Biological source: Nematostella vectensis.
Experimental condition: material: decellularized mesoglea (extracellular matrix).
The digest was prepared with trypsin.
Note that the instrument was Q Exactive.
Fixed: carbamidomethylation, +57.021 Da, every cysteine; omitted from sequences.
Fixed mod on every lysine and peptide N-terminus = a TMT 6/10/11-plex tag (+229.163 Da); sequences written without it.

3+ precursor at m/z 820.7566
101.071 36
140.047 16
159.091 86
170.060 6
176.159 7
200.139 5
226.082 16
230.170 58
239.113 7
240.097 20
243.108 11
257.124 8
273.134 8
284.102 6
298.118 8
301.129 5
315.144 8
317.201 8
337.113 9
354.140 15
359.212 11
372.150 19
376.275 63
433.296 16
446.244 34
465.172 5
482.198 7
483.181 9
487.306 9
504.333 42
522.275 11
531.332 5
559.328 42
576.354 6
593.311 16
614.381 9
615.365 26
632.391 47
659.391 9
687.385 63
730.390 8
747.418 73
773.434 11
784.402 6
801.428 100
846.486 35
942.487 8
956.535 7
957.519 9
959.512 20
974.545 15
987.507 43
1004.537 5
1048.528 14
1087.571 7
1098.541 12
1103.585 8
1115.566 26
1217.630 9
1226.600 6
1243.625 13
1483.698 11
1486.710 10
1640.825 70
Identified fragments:
376.275 → y1+ +K
504.333 → y2+ +Q
632.391 → y3+ +Q
747.418 → y4+ +D
846.486 → y5+ +V
974.545 → y6+ +Q
1103.585 → y7+ +E
1217.630 → y8+ +N
317.201 → b1+ +S
446.244 → b2+ +E
559.328 → b3+ +L
687.385 → b4+ +Q
801.428 → b5+ +N
987.507 → b6+ +W
1115.566 → b7+ +Q
1243.625 → b8+ +Q
1486.710 → b10+ +NE
487.306 → y2-NH3+
614.381 → y3-H2O+
615.365 → y3-NH3+
730.390 → y4-NH3+
956.535 → y6-H2O+
957.519 → y6-NH3+
784.402 → b5-NH3+
1098.541 → b7-NH3+
1226.600 → b8-NH3+
531.332 → a3+
659.391 → a4+
773.434 → a5+
959.512 → a6+
1087.571 → a7+
243.108 → int(QN)
257.124 → int(QQ)
273.134 → int(NW-CO)
301.129 → int(NW)
315.144 → int(WQ)
354.140 → int(QNE-H2O)
372.150 → int(QNE)
101.071 → imm. Q
159.091 → imm. W
230.170 → tag ion
Leading candidate: SELQNWQQNEQVDQQK
Probability: 99%
PTMs: only the fixed ones
Chemical formula: C99[13C]8H168N28[15N]2O36
Calculated mass: 2459.2447 Da
Precursor error: +1.3 ppm
Matched intensity: 78%
Bond coverage: 15 of 15
From protein: Doublecortin domain-containing protein (NEMVEDRAFT_v1g94939, A7RVP9)
Protein positions: 104-119
Taxon: Nematostella vectensis
Measured neutral mass: 2459.248 Da